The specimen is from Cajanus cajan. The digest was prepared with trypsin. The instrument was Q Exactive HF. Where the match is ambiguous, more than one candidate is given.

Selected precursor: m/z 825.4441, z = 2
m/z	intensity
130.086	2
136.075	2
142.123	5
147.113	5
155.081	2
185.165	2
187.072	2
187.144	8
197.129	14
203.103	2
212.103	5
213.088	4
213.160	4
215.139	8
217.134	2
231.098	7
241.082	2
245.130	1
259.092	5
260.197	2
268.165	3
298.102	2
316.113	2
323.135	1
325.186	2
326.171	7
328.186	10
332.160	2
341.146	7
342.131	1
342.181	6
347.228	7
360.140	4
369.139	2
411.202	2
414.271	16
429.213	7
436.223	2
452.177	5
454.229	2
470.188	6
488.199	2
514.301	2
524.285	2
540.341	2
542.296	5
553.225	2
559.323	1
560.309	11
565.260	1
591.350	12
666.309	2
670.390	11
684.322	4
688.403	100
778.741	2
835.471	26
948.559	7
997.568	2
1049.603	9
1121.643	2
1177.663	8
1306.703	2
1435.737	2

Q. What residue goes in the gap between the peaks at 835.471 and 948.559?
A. The separation is 113.088, consistent with leucine or isoleucine (L/I) at residue mass 113.084.

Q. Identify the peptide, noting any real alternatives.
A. ITEEGATLFPPFSLK
Estimated confidence: 99%

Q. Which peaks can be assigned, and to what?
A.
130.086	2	y1-NH3
136.075	2	unknown
142.123	5	unknown
147.113	5	y1
155.081	2	unknown
185.165	2	unknown
187.072	2	internal EG
187.144	8	a2
197.129	14	b2-H2O
203.103	2	internal TE-CO
212.103	5	unknown
213.088	4	internal TE-H2O
213.160	4	unknown
215.139	8	b2
217.134	2	internal FP-CO
231.098	7	internal TE
241.082	2	internal EE-H2O
245.130	1	internal FP
259.092	5	internal EE
260.197	2	y2
268.165	3	unknown
298.102	2	internal EEG-H2O
316.113	2	internal EEG
323.135	1	unknown
325.186	2	unknown
326.171	7	b3-H2O
328.186	10	unknown
332.160	2	internal PFS
341.146	7	unknown
342.131	1	internal TEE-H2O
342.181	6	internal FPP
347.228	7	y3
360.140	4	internal TEE
369.139	2	unknown
411.202	2	unknown
414.271	16	unknown
429.213	7	internal PPFS
436.223	2	unknown
452.177	5	unknown
454.229	2	unknown
470.188	6	unknown
488.199	2	unknown
514.301	2	unknown
524.285	2	unknown
540.341	2	unknown
542.296	5	internal PPFSL
553.225	2	unknown
559.323	1	unknown
560.309	11	unknown
565.260	1	unknown
591.350	12	y5
666.309	2	unknown
670.390	11	y6-H2O
684.322	4	b7-H2O
688.403	100	y6
778.741	2	unknown
835.471	26	y7
948.559	7	y8
997.568	2	unknown
1049.603	9	y9
1121.643	2	unknown
1177.663	8	y11
1306.703	2	y12
1435.737	2	y13